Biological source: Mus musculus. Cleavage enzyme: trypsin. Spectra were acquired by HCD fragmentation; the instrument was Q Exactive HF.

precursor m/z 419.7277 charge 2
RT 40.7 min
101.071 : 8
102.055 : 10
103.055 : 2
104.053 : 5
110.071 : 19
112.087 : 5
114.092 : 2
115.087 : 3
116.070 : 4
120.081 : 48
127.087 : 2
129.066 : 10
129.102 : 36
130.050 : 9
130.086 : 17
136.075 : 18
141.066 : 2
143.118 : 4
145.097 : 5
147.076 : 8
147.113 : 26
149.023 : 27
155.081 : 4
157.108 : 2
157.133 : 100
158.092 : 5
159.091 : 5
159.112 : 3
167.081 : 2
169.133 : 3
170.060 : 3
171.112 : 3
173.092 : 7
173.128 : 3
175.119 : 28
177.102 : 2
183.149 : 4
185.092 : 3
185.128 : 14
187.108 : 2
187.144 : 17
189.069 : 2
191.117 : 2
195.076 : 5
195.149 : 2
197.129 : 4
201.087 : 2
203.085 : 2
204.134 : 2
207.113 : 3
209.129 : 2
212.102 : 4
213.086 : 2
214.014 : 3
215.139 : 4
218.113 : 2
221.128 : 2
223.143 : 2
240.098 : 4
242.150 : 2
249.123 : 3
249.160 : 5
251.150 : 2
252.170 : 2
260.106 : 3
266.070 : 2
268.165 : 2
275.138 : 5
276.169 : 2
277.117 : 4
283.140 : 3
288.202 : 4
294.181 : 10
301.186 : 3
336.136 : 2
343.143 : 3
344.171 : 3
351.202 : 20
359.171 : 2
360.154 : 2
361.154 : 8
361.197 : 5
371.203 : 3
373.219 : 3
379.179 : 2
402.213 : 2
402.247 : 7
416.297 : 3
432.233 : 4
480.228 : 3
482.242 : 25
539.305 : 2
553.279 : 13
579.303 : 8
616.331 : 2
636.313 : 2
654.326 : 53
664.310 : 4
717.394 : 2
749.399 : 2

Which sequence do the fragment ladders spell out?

Precursor: m/z 419.7277; charge: 2+; neutral mass: 837.441 Da.

y series | from C-terminus | start H2O + H+ (19.018):
y1 147.113: +128.095 = K
y2 294.181: +147.068 = F
y3 351.202: +57.021 = G
y4 482.242: +131.040 = M
y5 553.279: +71.037 = A
y6 654.326: +101.047 = T
MH+ - last y ion: 184.12 = a gap that fits A + L/I (order open)

From these steps alone: <gap 184.12>TAMGFK.

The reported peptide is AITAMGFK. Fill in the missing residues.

184.12 = AI (calculated 184.121)
Calculated mass 837.442 Da; observed 837.441 Da.

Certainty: 99%
Fragment annotation:
147.113,y1
294.181,y2
351.202,y3
482.242,y4
553.279,y5
654.326,y6
185.128,b2
129.102,y1-H2O
130.086,y1-NH3
276.169,y2-H2O
636.313,y6-H2O
749.399,y7-H2O
268.165,b3-H2O
157.133,a2
145.097,internal TA-CO
155.081,internal TA-H2O
173.092,internal TA
187.144,internal IT-CO
189.069,internal MG
197.129,internal IT-H2O
203.085,internal AM
215.139,internal IT
260.106,internal AMG
336.136,internal MGF
361.154,internal TAMG
104.053,imm. M
120.081,imm. F